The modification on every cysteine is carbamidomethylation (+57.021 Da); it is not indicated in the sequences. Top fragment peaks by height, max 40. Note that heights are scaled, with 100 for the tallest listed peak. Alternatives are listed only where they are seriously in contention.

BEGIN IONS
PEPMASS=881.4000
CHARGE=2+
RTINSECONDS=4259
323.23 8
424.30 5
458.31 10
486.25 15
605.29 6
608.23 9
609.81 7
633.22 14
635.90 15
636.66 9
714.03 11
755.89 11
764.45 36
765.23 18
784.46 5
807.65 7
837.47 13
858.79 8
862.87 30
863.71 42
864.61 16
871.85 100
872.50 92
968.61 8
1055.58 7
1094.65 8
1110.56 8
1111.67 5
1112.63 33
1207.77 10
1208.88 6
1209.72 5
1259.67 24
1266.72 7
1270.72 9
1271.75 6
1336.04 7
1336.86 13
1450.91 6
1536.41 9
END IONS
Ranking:
1. QPNYFGSMTQCSTLK | 99%
Mods: only the fixed ones; Formula: C75H116N20O25S2; Matched intensity: 35%; Bond coverage: 6 of 14; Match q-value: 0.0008; Protein: Inositol-3-phosphate synthase (INO1, P11986); Position in protein: 102-116; Species: Saccharomyces cerevisiae; Residues whose order the peaks leave open: Q1-Y4, T9-Q10, C11-K15
Explained peaks: 323.23 is b3-NH3, 486.25 is b4-NH3, 608.23 is y5, 633.22 is b5-NH3, 837.47 is y7, 872.50 is precursor-H2O^2+, 968.61 is y8, 1055.58 is y9, 1094.65 is y10-H2O, 1112.63 is y10, 1259.67 is y11

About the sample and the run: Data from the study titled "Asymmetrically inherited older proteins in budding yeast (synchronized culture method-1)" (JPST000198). The sample was obtained from Saccharomyces cerevisiae. Sample details: material: mother cells; treatment: alpha-factor synchronization; time: one cell cycle after G1 release; fraction: fraction 22. The protease here was trypsin. The instrument in this experiment was LTQ Orbitrap. Fragments were measured at unit resolution, so match them within 0.5 m/z.